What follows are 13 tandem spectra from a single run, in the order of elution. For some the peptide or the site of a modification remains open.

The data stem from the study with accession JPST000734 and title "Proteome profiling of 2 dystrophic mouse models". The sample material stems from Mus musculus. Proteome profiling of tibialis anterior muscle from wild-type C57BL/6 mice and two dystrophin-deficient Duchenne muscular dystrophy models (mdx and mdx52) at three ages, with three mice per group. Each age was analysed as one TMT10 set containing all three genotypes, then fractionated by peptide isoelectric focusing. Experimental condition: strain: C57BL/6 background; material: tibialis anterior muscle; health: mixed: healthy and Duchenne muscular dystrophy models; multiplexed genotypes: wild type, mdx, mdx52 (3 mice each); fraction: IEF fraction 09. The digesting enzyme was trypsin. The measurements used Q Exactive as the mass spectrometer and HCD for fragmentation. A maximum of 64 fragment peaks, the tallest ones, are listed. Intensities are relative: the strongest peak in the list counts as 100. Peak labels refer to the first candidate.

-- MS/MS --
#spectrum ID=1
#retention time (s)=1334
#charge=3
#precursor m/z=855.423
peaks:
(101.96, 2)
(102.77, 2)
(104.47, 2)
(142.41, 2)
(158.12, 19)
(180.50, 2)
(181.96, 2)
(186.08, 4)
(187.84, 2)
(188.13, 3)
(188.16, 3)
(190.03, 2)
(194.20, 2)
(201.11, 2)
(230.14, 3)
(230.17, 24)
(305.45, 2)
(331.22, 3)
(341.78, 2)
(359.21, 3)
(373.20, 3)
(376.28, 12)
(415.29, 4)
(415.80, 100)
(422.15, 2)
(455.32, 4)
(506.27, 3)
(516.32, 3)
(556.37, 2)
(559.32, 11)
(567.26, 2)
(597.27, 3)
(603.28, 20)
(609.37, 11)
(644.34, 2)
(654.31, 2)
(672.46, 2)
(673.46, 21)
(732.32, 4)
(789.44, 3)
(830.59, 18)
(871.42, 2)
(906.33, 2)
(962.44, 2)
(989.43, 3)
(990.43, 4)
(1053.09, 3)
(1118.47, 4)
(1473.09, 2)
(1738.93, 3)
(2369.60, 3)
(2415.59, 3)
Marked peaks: 230.17 [whole tag] | 331.22 [a1] | 359.21 [b1] | 376.28 [y1] | 415.80 [y3++] | 455.32 [PK(+229.16) internal] | 603.28 [b3] | 609.37 [y8++] | 732.32 [b4] | 830.59 [y3] | 989.43 [b6] | 1118.47 [b7]
Sequences that fit:
1) (+229.16)-EEDEQEEGGDGASGDPK(+229.16)K(+229.16)	0.90
Measured neutral mass: 2563.247 Da

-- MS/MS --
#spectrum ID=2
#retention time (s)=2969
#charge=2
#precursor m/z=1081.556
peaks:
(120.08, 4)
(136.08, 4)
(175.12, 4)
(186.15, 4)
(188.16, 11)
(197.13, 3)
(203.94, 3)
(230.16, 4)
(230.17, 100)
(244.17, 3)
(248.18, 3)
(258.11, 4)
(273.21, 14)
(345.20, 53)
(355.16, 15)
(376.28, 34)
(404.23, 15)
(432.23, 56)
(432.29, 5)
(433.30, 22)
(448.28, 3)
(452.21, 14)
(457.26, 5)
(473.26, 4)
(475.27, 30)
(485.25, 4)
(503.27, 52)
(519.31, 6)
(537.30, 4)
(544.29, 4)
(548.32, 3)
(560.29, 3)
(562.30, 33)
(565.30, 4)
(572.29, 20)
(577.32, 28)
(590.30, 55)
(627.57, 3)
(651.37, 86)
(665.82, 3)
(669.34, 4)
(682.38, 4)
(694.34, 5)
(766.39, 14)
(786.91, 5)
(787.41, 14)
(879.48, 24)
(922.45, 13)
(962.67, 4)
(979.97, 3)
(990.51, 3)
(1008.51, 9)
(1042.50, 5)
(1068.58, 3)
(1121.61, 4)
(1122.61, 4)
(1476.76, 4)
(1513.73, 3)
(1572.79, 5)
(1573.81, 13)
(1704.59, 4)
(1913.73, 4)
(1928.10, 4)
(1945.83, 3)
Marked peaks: 230.17 [whole tag] | 258.11 [EQ internal] | 345.20 [b1] | 355.16 [PEQ internal] | 376.28 [y1] | 404.23 [a2] | 432.23 [b2] | 452.21 [PPEQ internal] | 475.27 [a3] | 485.25 [b3-H2O] | 503.27 [b3] | 562.30 [a4] | 565.30 [PPEQL internal] | 572.29 [b4-H2O] | 577.32 [y2-NH3] | 590.30 [b4] | 651.37 [y3] | 669.34 [b5-H2O] | 694.34 [PPEQLE internal] | 766.39 [y4] | 786.91 [y11++] | 879.48 [y5] | 990.51 [y6-H2O] | 1008.51 [y6] | 1121.61 [y7] | 1122.61 [y7 isotope]
Sequences that fit:
1) (+229.16)-DSASPPEQLELDGW(+31.99)K(+229.16)	0.85
2) anything else	0.15
Measured neutral mass: 2161.097 Da

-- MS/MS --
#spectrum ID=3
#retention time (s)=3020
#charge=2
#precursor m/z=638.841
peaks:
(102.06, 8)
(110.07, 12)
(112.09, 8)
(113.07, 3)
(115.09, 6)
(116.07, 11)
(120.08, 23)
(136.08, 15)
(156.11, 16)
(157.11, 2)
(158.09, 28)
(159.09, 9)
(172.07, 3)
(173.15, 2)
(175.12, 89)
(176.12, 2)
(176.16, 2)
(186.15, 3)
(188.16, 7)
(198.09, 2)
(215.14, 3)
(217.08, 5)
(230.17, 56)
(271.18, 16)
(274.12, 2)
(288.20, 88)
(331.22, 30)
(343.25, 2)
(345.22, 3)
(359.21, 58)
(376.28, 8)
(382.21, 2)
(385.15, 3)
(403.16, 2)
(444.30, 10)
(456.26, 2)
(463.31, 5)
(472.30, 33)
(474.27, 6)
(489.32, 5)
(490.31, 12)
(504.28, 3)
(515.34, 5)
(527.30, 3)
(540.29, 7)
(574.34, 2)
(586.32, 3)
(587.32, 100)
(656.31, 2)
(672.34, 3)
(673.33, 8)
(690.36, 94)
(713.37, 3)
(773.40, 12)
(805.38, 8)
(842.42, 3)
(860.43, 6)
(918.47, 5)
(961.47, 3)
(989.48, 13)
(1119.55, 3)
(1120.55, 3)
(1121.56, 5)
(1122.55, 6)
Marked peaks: 102.06 [imm E] | 112.09 [imm R-NH3] | 157.11 [y1-H2O] | 158.09 [y1-NH3] | 159.09 [imm W] | 175.12 [y1] | 217.08 [SE internal] | 230.17 [whole tag] | 271.18 [y2-NH3] | 274.12 [WS internal] | 288.20 [y2] | 331.22 [a1] | 359.21 [b1] | 385.15 [WSE-H2O internal] | 403.16 [WSE internal] | 444.30 [a2] | 472.30 [b2] | 504.28 [y4] | 587.32 [b3] | 672.34 [y5-H2O] | 673.33 [y5-NH3] | 690.36 [y5] | 773.40 [b4] | 805.38 [y6] | 842.42 [b5-H2O] | 860.43 [b5] | 918.47 [y7] | 989.48 [b6]
Sequences that fit:
1) (+229.16)-ELN(+0.98)WSELR	0.99
Measured neutral mass: 1275.667 Da

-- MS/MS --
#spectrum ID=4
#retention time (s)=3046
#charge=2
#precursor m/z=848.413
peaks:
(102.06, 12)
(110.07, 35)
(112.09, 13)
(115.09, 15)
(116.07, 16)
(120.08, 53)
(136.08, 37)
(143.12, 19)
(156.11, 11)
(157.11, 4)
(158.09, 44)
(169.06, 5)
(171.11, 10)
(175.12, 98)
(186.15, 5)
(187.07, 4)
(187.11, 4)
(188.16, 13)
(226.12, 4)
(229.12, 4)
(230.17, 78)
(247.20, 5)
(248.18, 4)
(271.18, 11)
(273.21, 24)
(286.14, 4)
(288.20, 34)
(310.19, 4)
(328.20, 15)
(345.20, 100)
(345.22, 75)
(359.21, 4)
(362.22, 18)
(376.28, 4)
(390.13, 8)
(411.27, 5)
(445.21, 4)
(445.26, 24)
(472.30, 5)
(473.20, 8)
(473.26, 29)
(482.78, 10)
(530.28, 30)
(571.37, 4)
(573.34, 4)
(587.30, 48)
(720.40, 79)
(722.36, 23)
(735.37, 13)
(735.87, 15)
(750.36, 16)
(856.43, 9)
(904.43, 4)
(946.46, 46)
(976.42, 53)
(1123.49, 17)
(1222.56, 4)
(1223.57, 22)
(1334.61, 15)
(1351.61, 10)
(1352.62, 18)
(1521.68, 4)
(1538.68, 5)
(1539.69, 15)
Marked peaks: 102.06 [imm E] | 112.09 [imm R-NH3] | 120.08 [imm F] | 136.08 [imm Y] | 143.12 [GL-CO internal] | 157.11 [y1-H2O] | 158.09 [y1-NH3] | 169.06 [EG-H2O internal] | 171.11 [GL internal] | 175.12 [y1] | 187.07 [EG internal] | 229.12 [VE internal] | 230.17 [whole tag] | 271.18 [y2-NH3] | 286.14 [VEG internal] | 288.20 [y2] | 328.20 [y3-NH3] | 345.20 [b1] | 345.22 [y3] | 390.13 [YED(-18.01) internal] | 445.26 [a2] | 473.20 [ED(-18.01)FV internal] | 473.26 [b2] | 530.28 [b3] | 573.34 [y5] | 587.30 [b4] | 720.40 [y6] | 750.36 [b5] | 946.46 [y8] | 976.42 [b7] | 1123.49 [b8] | 1222.56 [b9] | 1223.57 [y11] | 1334.61 [y12-NH3]
Sequences that fit:
1) (+229.16)-DQGGYED(-18.01)FVEGLR	0.80
2) (+229.16)-DQGGYE(-18.01)DFVEGLR	0.10
The peaks do not settle the modification site.
Measured neutral mass: 1694.811 Da

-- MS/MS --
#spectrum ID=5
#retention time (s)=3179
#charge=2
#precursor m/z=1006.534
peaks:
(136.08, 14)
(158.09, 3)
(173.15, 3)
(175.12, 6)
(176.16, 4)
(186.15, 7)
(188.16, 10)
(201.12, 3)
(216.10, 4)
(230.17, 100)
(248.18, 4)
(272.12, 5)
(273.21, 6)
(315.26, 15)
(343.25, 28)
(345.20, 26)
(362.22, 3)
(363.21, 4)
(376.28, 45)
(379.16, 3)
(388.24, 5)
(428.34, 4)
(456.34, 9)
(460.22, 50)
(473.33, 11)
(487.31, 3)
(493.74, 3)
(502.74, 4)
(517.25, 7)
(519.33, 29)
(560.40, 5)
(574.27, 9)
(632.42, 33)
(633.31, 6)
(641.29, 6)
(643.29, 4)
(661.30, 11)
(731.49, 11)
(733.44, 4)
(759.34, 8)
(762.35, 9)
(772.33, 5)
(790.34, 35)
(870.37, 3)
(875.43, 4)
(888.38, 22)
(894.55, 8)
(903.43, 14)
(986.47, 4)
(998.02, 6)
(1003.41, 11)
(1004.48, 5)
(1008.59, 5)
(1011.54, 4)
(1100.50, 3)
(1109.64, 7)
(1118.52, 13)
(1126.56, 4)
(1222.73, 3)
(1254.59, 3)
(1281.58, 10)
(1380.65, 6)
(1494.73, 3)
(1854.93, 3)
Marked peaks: 136.08 [imm Y] | 216.10 [TN internal] | 230.17 [whole tag] | 345.20 [b1] | 376.28 [y1] | 379.16 [TNY internal] | 460.22 [b2] | 517.25 [b3] | 519.33 [y2] | 574.27 [b4] | 632.42 [y3] | 633.31 [a5] | 643.29 [b5-H2O] | 661.30 [b5] | 731.49 [y4] | 762.35 [a6] | 772.33 [b6-H2O] | 790.34 [b6] | 875.43 [a7] | 894.55 [y5] | 903.43 [b7] | 998.02 [p-NH3++] | 1004.48 [b8] | 1008.59 [y6] | 1100.50 [b9-H2O] | 1109.64 [y7] | 1118.52 [b9] | 1222.73 [y8] | 1281.58 [b10] | 1380.65 [b11]
Sequences that fit:
1) (+229.16)-DDGGSEITNYVLE(+14.02)K(+229.16)	0.90
Measured neutral mass: 2011.053 Da

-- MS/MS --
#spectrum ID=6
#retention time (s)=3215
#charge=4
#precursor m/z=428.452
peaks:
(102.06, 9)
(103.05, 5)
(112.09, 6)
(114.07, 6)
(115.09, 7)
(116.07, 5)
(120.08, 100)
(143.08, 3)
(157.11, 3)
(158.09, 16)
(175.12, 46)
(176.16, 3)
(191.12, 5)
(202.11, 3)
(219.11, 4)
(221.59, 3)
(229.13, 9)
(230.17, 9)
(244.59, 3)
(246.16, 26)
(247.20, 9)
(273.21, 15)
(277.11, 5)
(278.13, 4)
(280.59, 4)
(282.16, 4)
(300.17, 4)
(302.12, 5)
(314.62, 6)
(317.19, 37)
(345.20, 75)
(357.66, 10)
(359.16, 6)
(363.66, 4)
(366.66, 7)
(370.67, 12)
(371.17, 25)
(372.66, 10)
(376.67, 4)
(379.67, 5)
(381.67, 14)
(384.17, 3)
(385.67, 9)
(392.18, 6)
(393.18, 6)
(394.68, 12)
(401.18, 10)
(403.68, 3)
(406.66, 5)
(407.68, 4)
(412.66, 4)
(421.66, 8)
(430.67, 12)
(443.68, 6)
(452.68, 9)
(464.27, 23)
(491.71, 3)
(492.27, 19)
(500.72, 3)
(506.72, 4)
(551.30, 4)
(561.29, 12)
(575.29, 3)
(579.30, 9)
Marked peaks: 112.09 [imm R-NH3] | 115.09 [AA-CO internal] | 120.08 [imm F] | 143.08 [AA internal] | 157.11 [y1-H2O] | 158.09 [y1-NH3] | 175.12 [y1] | 191.12 [FA-CO internal] | 219.11 [FA internal] | 229.13 [y2-NH3] | 230.17 [whole tag] | 246.16 [y2] | 300.17 [y3-NH3] | 317.19 [y3] | 345.20 [b1] | 464.27 [y4] | 492.27 [b2] | 551.30 [a3] | 561.29 [b3-H2O] | 579.30 [b3]
Sequences that fit:
1) (+229.16)-DFSATDLTEFAAR + a potassium ion in place of a proton (+37.956 Da) (site open)	0.90
Measured neutral mass: 1709.779 Da

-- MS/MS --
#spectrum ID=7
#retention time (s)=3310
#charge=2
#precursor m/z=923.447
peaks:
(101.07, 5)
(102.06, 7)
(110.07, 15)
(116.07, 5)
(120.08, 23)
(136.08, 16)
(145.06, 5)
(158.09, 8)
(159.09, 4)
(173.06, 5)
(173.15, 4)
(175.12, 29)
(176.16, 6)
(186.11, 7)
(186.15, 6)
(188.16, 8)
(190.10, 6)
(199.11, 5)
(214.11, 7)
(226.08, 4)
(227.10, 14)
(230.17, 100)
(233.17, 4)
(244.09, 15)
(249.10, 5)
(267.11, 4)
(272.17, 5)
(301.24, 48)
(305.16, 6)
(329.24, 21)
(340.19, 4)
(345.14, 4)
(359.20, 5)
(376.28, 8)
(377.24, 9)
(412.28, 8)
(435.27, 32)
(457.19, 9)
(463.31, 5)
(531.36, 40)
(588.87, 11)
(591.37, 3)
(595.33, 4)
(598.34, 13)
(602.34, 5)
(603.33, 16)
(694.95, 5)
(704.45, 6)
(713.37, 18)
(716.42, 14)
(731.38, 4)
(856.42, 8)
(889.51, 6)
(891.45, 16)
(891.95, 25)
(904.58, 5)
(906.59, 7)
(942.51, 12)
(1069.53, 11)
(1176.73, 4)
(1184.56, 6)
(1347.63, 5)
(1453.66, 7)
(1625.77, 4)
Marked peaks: 101.07 [imm Q] | 120.08 [imm F] | 158.09 [y1-NH3] | 175.12 [y1] | 230.17 [whole tag] | 301.24 [a1] | 305.16 [y2-NH3] | 329.24 [b1] | 345.14 [TQD internal] | 412.28 [b2-CH4SO] | 435.27 [y3] | 598.34 [b4-CH4SO] | 713.37 [b5-CH4SO] | 856.42 [b6-CH4SO] | 891.45 [p-CH4SO++] | 891.95 [p-CH4SO++ isotope] | 1069.53 [y8] | 1184.56 [y9] | 1347.63 [b10-CH4SO] | 1453.66 [y12-CH4SO]
Sequences that fit:
1) (+229.16)-VM(+15.99)ADDE(+14.02)FTQDLFR	0.30
2) (+229.16)-VM(+15.99)ADDEFTQD(+14.02)LFR	0.05
3) anything else	0.65
The peaks do not settle the modification site.
Measured neutral mass: 1844.879 Da

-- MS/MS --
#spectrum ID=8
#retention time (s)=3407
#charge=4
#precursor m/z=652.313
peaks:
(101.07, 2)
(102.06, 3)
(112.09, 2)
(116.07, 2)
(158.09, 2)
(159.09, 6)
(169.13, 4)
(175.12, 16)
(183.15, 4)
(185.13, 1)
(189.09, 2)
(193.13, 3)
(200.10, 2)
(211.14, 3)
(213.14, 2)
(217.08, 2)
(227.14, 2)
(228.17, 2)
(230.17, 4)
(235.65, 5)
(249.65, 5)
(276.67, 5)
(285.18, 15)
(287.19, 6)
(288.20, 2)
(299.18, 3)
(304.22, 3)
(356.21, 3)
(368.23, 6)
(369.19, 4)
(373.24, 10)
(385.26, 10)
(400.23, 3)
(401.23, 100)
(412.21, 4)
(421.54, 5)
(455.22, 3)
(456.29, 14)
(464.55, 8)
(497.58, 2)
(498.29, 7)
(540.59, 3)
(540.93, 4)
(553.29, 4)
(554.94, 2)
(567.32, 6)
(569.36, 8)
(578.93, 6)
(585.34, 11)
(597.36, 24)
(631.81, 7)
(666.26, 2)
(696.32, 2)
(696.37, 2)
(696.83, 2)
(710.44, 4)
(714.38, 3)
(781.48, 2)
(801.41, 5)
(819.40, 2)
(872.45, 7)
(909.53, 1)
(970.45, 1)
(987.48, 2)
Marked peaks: 101.07 [imm Q] | 102.06 [imm E] | 112.09 [imm R-NH3] | 158.09 [y1-NH3] | 159.09 [imm W] | 175.12 [y1] | 183.15 [PL-CO internal] | 185.13 [IA internal] | 189.09 [SE-CO internal] | 193.13 [y3++] | 200.10 [AQ internal] | 211.14 [PL internal] | 217.08 [SE internal] | 230.17 [whole tag] | 287.19 [b1] | 288.20 [y2] | 368.23 [y3-NH3] | 373.24 [a2] | 385.26 [y3] | 401.23 [b2] | 456.29 [y4] | 498.29 [b3] | 567.32 [y5-H2O] | 569.36 [a4] | 585.34 [y5] | 597.36 [b4] | 696.37 [y6-H2O] | 710.44 [b5] | 714.38 [y6] | 781.48 [b6] | 801.41 [y7] | 872.45 [y8] | 909.53 [b7] | 970.45 [y9-NH3] | 987.48 [y9]
Sequences that fit:
1) (+229.16)-GNPVIAQWEEVEDASEEAPLR, carrying a calcium ion in place of two protons (+37.947 Da) at an undetermined site	0.90
Measured neutral mass: 2605.223 Da

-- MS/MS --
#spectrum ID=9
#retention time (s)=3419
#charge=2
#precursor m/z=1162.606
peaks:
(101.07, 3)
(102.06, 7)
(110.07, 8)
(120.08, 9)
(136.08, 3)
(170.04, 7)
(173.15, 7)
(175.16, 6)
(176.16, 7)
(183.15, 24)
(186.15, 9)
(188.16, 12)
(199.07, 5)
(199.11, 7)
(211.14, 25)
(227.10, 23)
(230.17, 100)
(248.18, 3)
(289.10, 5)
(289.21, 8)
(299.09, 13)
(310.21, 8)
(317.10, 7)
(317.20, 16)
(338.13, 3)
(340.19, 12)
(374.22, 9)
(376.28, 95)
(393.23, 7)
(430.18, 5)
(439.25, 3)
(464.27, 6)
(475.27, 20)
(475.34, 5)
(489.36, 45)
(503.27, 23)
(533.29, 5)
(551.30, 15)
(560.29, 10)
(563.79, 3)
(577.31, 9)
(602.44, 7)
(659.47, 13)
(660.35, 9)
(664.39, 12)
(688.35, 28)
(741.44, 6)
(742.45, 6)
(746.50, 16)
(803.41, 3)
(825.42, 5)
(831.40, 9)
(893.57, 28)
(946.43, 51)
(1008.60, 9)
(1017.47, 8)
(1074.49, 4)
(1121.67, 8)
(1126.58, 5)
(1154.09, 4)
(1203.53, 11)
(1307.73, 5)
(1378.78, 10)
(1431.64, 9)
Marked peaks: 101.07 [imm Q] | 102.06 [imm E] | 120.08 [imm F] | 230.17 [whole tag] | 289.21 [a1] | 317.20 [b1] | 374.22 [b2] | 376.28 [y1] | 475.27 [a3] | 489.36 [y2] | 503.27 [b3] | 560.29 [b4] | 602.44 [y3] | 659.47 [y4] | 660.35 [a5] | 688.35 [b5] | 746.50 [y5] | 803.41 [a6] | 831.40 [b6] | 893.57 [y6] | 946.43 [b7] | 1008.60 [y7] | 1017.47 [b8] | 1074.49 [b9] | 1121.67 [y8] | 1154.09 [p-NH3++] | 1203.53 [b10] | 1307.73 [y10] | 1378.78 [y11] | 1431.64 [b12]
Sequences that fit:
1) (+229.16)-SGEGQE(+14.02)DAGELDFSGLLK(+229.16)	0.90
Measured neutral mass: 2323.197 Da

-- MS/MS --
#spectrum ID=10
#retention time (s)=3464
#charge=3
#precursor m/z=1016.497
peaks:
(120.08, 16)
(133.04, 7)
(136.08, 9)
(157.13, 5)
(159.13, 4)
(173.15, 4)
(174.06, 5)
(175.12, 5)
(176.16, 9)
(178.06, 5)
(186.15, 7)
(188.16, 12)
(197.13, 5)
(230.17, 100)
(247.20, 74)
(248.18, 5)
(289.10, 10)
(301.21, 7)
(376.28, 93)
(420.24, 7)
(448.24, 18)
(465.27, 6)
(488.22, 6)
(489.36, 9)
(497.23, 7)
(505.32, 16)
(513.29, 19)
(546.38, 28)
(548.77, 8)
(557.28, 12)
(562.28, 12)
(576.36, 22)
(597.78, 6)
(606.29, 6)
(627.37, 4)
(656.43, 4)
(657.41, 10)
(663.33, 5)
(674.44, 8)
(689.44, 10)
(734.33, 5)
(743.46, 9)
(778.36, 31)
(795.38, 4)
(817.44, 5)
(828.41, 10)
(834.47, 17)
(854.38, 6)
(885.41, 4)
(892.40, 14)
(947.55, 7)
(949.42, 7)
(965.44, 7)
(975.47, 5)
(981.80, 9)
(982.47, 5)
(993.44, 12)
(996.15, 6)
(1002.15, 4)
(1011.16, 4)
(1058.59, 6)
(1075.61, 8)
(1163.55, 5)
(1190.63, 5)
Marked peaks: 120.08 [imm F] | 133.04 [imm C(cam)] | 136.08 [imm Y] | 230.17 [whole tag] | 301.21 [b1] | 376.28 [y1] | 465.27 [y6-NH3++] | 505.32 [y2] | 513.29 [b3] | 576.36 [y3] | 689.44 [y4] | 828.41 [b5] | 975.47 [b6] | 1163.55 [b8]
Sequences that fit:
1) (+229.16)-APDPW(+31.99)FSTYDSTC(+57.02)QIAQEIAEK(+229.16)	0.40
2) anything else	0.60
Measured neutral mass: 3046.469 Da

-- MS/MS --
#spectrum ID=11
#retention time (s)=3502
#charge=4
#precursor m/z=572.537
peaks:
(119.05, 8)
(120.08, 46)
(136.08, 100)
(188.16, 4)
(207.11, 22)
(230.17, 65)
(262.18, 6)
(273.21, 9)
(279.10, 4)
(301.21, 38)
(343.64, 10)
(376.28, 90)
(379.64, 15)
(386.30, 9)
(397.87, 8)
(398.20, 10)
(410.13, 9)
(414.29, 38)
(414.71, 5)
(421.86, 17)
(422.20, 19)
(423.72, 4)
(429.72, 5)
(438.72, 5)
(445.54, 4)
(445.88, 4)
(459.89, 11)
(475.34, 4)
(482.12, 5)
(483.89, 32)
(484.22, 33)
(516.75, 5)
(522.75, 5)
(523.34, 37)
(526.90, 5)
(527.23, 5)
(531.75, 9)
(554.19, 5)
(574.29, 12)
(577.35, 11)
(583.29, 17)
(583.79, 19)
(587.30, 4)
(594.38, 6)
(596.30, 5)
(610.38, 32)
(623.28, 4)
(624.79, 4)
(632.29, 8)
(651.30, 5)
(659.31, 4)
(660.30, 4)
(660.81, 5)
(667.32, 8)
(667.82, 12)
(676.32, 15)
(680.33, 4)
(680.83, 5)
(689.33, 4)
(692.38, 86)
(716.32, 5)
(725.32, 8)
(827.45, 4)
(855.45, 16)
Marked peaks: none
Sequences that fit: unassigned
Measured neutral mass: 2286.119 Da

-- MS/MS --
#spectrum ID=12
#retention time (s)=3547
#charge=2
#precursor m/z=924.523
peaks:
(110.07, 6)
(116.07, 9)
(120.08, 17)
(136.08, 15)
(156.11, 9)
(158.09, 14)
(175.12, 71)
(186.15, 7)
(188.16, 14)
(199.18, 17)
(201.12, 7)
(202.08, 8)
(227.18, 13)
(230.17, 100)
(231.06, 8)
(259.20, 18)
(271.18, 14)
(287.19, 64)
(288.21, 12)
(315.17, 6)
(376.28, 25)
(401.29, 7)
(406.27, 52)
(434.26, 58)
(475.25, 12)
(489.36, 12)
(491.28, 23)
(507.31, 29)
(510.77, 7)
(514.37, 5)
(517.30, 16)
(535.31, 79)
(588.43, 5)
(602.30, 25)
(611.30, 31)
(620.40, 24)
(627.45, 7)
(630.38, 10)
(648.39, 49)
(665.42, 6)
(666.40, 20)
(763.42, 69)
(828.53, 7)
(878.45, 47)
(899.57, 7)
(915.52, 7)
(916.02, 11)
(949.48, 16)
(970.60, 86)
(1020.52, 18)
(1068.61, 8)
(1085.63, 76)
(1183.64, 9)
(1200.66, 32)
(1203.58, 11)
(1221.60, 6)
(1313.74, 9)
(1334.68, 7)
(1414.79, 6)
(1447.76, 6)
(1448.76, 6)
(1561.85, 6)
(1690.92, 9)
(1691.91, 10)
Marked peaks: 120.08 [imm F] | 158.09 [y1-NH3] | 175.12 [y1] | 199.18 [LL-CO internal] | 201.12 [SL internal] | 202.08 [NS internal] | 227.18 [LL internal] | 230.17 [whole tag] | 231.06 [N(+0.98)D internal] | 259.20 [a1] | 271.18 [y2-NH3] | 287.19 [b1] | 288.21 [y2] | 315.17 [NSL internal] | 401.29 [y3] | 406.27 [a2] | 434.26 [b2] | 507.31 [a3] | 514.37 [y4] | 517.30 [b3-H2O] | 535.31 [b3] | 620.40 [a4] | 627.45 [y5] | 630.38 [b4-H2O] | 648.39 [b4] | 763.42 [b5] | 828.53 [y7] | 878.45 [b6] | 899.57 [y8] | 915.52 [p-H2O++] | 916.02 [p-NH3++] | 949.48 [b7] | 970.60 [y9] | 1020.52 [b8] | 1068.61 [y10-NH3] | 1085.63 [y10] | 1183.64 [y11-NH3] | 1200.66 [y11] | 1203.58 [b10-H2O] | 1221.60 [b10] | 1313.74 [y12] | 1334.68 [b11] | 1414.79 [y13] | 1447.76 [b12] | 1448.76 [b12 isotope] | 1561.85 [y14]
Sequences that fit:
1) (+229.16)-GFTLN(+0.98)DAANSLLIIR	0.99
Measured neutral mass: 1847.031 Da

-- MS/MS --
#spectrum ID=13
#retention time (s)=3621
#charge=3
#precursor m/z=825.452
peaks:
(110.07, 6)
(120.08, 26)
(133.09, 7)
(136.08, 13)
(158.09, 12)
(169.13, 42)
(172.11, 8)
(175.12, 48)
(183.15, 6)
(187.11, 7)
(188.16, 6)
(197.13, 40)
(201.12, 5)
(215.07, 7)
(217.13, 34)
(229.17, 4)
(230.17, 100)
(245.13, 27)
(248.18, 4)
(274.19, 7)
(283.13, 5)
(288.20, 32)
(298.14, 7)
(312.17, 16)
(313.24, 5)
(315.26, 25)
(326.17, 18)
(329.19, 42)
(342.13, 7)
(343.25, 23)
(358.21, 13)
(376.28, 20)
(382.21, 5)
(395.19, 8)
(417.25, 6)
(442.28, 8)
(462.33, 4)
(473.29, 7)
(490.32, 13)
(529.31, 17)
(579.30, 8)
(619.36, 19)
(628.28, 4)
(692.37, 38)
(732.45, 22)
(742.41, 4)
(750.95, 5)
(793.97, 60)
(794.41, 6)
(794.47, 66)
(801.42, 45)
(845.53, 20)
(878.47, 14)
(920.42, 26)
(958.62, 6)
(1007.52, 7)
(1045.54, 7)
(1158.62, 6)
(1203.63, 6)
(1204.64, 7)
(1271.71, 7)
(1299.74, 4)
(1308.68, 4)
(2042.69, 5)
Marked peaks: 120.08 [imm F] | 136.08 [imm Y] | 158.09 [y1-NH3] | 175.12 [y1] | 230.17 [whole tag] | 312.17 [y3-NH3] | 326.17 [PVE internal] | 329.19 [y3] | 358.21 [PFL internal] | 442.28 [y4] | 529.31 [y5] | 692.37 [y6] | 801.42 [b4] | 878.47 [y8] | 1007.52 [y9] | 1045.54 [b6] | 1158.62 [b7] | 1203.63 [y11] | 1204.64 [y11 isotope] | 1271.71 [b8]
Sequences that fit:
1) (+229.16)-DLDK(+100.02)PFLLPVESVYSIPGR	0.90
Measured neutral mass: 2473.334 Da